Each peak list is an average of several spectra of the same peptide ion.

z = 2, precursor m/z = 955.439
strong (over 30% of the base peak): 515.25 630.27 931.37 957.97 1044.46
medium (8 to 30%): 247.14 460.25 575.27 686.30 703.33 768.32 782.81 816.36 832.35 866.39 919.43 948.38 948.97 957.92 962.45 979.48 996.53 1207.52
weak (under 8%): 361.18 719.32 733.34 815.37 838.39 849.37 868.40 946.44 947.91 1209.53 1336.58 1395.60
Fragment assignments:
931.37 y7
630.27 y5
515.25 y4
1044.46 y8
816.36 y6
832.35 y13++
575.27 b5
979.48 b8
703.33 b6
1207.52 y9
686.30 b6-NH3
460.25 b4
866.39 b7
247.14 b2
782.81 y12++
962.45 b8-NH3
849.37 b7-NH3
838.39 a7
1395.60 b11
361.18 internal-FVN
Interpretation: VFVNDQYLN(deam)WDPENR
Assignment confidence: very high, 99%
Modifications: deamidation on N9
Chemical formula: C86H120N22O28
Calculated mass: 1908.8642 Da
Matched intensity: 66%
Bond coverage: 10 of 14
Stretches of unproven order: V1-F2, P12-R15

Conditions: Species of origin: Zea mays. Fragmentation mode: CID.